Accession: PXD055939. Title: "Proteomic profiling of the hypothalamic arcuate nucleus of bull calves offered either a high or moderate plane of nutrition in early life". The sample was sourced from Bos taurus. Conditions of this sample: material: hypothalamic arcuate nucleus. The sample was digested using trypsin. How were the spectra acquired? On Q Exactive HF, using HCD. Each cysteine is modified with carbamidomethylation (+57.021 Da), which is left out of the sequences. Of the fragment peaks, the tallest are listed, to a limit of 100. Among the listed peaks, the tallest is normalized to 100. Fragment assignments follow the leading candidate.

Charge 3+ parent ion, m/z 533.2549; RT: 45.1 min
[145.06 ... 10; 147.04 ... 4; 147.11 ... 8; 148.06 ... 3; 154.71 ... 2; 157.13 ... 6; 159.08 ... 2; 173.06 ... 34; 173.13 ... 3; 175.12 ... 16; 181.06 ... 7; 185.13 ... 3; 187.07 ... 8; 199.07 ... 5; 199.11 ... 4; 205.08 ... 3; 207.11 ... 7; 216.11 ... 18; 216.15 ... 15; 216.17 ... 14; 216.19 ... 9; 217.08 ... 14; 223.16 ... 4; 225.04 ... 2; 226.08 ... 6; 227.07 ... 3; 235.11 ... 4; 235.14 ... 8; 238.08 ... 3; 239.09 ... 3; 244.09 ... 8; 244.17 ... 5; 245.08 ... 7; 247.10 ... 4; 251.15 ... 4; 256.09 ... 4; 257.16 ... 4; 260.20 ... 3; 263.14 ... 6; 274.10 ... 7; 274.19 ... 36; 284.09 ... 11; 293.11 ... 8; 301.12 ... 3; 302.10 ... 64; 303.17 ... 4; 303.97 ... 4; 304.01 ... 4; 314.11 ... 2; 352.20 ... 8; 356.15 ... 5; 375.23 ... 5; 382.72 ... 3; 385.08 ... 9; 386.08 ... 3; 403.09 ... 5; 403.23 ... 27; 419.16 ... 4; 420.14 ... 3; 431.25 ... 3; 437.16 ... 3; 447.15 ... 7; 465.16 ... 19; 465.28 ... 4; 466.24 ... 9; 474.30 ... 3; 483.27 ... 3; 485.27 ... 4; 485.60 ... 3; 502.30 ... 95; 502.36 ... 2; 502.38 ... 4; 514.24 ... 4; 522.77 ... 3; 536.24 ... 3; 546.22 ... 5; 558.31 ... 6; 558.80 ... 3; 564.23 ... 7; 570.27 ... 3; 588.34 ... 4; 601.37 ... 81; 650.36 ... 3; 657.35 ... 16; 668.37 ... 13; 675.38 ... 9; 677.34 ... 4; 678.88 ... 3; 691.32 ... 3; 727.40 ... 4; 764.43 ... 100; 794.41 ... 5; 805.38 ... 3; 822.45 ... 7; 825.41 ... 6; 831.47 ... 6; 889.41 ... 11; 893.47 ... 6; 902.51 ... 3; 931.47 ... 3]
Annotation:
ion	m/z
y1 +K	147.11
y2 +P	244.17
y8	889.41
y10(2+) +HI	570.27
y12(2+) +TI	677.34
b2 +DE	245.08
y8-CH4SO	825.41
b2-H2O	227.07
a2	217.08
Peptide call: DETIHIPTM[+15.9949]ENGPK (90%)
Elemental formula: C67H108N18O25S | Monoisotopic mass: 1596.7454 Da | Intensity explained: 6% | Bond coverage: 5 of 13 | From protein: Branched-chain-amino-acid aminotransferase (BCAT1, A0AAA9SX45) | Stretches of unproven order: D1-E2, T3-I4, H5-I6, P7-G12
Likely also present: DGEYVVEVR (2+, m/z 533.26): b2 173.06, y1 175.12, y2 274.19, b3 302.10, y3 403.23, b4 465.16, y4 502.30, b5 564.23, y5 601.37, y6 764.43, y7 893.47